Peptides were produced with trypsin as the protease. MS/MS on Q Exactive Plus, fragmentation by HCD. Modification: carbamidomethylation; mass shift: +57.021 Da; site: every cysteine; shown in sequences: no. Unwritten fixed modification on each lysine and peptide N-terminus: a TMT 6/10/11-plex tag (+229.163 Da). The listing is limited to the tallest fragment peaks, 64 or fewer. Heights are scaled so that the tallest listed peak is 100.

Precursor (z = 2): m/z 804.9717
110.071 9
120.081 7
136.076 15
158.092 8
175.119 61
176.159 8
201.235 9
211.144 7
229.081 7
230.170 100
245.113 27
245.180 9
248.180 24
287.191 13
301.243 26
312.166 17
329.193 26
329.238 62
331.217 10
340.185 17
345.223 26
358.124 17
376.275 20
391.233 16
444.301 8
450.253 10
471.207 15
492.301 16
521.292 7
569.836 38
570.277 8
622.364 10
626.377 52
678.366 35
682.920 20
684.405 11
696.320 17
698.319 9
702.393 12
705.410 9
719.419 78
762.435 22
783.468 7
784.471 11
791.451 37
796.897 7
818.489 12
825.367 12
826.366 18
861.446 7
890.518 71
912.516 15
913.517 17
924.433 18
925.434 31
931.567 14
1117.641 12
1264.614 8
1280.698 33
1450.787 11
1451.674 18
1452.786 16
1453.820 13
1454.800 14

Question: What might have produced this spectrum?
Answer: VYGEIVPPPVPGR
Confidence in the match: 0.99

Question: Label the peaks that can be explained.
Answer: 136.076 is imm. Y | 158.092 is y1-NH3 | 175.119 is y1 | 230.170 is intact tag | 301.243 is a1 | 312.166 is y3-NH3 | 329.193 is y3 | 329.238 is b1 | 391.233 is VPPP internal | 492.301 is b2 | 622.364 is y6 | 678.366 is b4 | 702.393 is y7-NH3 | 719.419 is y7 | 791.451 is b5 | 818.489 is y8 | 890.518 is b6 | 931.567 is y9 | 1117.641 is y11 | 1280.698 is y12
Likely also present: GYMDEVPLEAVR (2+), giving 345.223 is y3 | 450.253 is b2 | 684.405 is y6 | 696.320 is b4 | 783.468 is y7 | 825.367 is b5 | 912.516 is y8 | 924.433 is b6